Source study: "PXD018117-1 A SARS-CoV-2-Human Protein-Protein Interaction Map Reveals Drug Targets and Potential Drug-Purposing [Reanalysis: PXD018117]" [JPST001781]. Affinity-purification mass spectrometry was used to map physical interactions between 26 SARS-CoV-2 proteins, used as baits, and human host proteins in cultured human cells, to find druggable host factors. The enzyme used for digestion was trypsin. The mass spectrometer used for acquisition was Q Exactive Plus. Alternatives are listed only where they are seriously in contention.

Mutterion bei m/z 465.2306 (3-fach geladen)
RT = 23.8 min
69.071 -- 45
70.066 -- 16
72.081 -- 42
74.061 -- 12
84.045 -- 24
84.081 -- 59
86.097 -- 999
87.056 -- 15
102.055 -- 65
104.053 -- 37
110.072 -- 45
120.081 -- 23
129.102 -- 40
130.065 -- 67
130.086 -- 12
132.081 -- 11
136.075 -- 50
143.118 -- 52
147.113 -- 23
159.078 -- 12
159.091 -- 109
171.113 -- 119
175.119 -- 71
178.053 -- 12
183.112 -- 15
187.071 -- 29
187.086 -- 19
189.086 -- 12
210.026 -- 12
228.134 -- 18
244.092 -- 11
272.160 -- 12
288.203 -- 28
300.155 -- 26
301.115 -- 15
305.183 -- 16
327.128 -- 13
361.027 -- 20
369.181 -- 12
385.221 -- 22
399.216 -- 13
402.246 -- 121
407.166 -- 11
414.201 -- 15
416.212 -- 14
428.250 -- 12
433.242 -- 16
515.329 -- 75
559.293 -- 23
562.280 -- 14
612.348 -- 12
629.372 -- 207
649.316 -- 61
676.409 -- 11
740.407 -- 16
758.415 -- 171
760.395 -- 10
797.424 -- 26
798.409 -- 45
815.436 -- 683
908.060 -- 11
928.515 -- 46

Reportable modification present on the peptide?
Negative.

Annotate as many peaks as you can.
imm. L/I = 86.097, imm. W = 159.091, imm. E = 102.055, y6 = 649.316, imm. K-NH3 = 84.081, y1-H2O = 129.102, imm. M = 104.053, LGE internal = 300.155, imm. E-H2O = 84.045, y1 = 147.113, b5 = 559.293, y4 = 433.242, y3 = 305.183, y4-NH3 = 416.212, y5 = 562.280, y1-NH3 = 130.086, b4 = 428.250, y1(2+) = 74.061

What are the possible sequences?
KLGEMWSEQSAK, probability 99%

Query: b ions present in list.
b4 and b5.

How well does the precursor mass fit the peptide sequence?
Taking 465.2309 as the calculated m/z, the error equals -0.6 ppm.

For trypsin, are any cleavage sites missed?
The sequence shows 1: after K1.